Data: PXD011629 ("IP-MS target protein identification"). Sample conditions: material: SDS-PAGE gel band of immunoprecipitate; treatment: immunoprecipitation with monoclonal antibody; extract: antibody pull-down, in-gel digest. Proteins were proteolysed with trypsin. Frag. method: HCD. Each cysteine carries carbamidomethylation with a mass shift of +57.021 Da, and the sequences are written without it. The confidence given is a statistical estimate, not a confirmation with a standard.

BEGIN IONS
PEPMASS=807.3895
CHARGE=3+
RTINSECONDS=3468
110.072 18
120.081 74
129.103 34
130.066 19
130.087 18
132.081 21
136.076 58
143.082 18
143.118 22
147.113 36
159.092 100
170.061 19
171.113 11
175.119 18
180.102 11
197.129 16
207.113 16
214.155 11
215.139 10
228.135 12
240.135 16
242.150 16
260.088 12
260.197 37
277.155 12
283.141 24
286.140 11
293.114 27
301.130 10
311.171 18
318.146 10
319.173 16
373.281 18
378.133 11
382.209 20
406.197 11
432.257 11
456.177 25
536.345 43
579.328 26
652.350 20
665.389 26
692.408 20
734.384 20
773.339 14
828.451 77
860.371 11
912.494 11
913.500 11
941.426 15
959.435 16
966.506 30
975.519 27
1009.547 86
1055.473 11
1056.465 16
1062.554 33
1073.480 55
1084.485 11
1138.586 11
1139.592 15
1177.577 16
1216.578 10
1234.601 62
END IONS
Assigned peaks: 159.09 = imm(W), 828.45 = y6, 120.08 = imm(F), 1234.60 = y10, 136.08 = imm(Y), 1073.48 = b10, 536.35 = y4, 260.20 = y2, 147.11 = y1, 129.10 = y1-18, 1062.55 = y8, 293.11 = int(YE), 975.52 = y7, 665.39 = y5, 456.18 = int(YEY), 143.12 = int(GL-28), 373.28 = y3, 110.07 = imm(H), 130.09 = y1-17, 1177.58 = y9, 959.44 = b8, 941.43 = b8-18, 773.34 = b6, 228.14 = int(GGL), 260.09 = int(GDS), 277.16 = int(YL), 860.37 = b7, 171.11 = int(GL), 406.20 = int(EYL), 1055.47 = b10-18, 286.14 = int(LGD), 301.13 = int(YH)
Possible identities:
* WGQYHTSVGGLGDSFYEYLLK, probability 0.99
Monoisotopic mass: 2419.1485 Da
Precursor mass error: -0.7 ppm
Matched intensity: 62%
Bonds covered: 14 of 20
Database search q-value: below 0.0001
Source protein: Mannosyl-oligosaccharide 1,2-alpha-mannosidase IB (MAN1A2, O60476)
Protein positions: 387-407
Species: Homo sapiens
Measured neutral mass: 2419.147 Da
Stretches of unproven order: W1-T6